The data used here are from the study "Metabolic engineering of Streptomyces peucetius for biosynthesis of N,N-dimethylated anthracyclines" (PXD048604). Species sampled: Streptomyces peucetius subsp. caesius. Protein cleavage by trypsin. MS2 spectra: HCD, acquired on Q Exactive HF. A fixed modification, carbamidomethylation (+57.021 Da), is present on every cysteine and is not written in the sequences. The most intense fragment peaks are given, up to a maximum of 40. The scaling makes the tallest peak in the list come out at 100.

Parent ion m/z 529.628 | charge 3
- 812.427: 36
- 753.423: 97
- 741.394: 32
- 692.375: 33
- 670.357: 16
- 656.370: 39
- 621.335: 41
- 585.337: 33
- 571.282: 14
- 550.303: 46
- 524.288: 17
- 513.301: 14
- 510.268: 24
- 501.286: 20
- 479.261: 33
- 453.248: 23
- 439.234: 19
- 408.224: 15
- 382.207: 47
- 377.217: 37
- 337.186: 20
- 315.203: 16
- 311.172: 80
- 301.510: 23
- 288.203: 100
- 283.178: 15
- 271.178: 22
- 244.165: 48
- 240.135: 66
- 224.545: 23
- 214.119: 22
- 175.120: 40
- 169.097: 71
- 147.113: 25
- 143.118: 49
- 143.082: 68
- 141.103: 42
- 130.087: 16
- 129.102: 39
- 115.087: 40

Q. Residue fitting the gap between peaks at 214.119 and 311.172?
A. Measured gap 97.053 versus residue mass 97.053: a match to proline (P).

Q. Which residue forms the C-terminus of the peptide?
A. That is lysine (K).

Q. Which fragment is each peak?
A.
ion	m/z
y1	147.11
y2	244.17
y3	315.20
y6	585.34
y7	656.37
y8	753.42
y8²⁺	377.22
b2	143.08
b3	214.12
b4	311.17
b5	382.21
b6	479.26
b7	550.30
b8	621.34
b9	692.38
y1-H2O	129.10
y1-NH3	130.09
a2	115.09
a4	283.18
int AP-CO	141.10
int AP	169.10
int AAP	240.14
int APAP	337.19
int PAPAA	408.22
int PAAAQ	439.23
int PAAAAA	453.25
int PAAAQA	510.27

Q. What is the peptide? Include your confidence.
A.
* AAAPAPAAAAAPAAAQAPK [0.99]

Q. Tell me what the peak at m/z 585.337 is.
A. The peak at m/z 585.337 is the ion y6, which here means the last 6 residues (AAQAPK), charge 1+.

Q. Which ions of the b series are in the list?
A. b2, b3, b4, b5, b6, b7, b8 and b9.